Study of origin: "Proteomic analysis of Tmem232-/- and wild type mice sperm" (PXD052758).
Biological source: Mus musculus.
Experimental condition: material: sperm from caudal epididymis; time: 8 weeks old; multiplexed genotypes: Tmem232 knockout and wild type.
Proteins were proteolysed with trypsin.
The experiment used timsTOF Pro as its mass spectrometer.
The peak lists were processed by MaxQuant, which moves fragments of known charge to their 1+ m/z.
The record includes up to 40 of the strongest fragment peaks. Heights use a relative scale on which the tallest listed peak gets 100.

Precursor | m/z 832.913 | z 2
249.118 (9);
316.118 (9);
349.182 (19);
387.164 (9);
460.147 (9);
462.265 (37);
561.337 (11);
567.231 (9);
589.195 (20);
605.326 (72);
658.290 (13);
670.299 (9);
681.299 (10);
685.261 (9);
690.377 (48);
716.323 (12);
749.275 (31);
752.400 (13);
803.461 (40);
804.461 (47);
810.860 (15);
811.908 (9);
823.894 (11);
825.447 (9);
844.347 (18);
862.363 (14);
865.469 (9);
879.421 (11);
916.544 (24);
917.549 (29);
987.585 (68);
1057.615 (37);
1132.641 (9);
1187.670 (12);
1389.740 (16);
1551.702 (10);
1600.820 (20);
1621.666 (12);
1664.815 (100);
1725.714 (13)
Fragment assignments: y3+ +SSR = 349.18 | y4+ +L = 462.27 | y5+ +V = 561.34 | y6+ +E = 690.38 | y7+ +I = 803.46 | y8+ +I = 916.54 | y9+ +A = 987.59 | y11+ +EA = 1187.67 | b8+ = 749.28 | b9+ +I = 862.36 | b5-H2O+ = 460.15 | b6-H2O+ = 589.20 | b9-H2O+ = 844.35 | prec-H2O++ = 823.89 | prec+ = 1664.82
Candidates, best first:
1. GM[+15.9949]GTDEAAIIEVLSSR (secure)
PTMs: oxidation on M2
Monoisotopic mass: 1663.8087 Da
Share of listed intensity explained: 53%
Cleavages seen: 8 of 15
Stretches of unproven order: G1-D5, E6-A7, S14-R16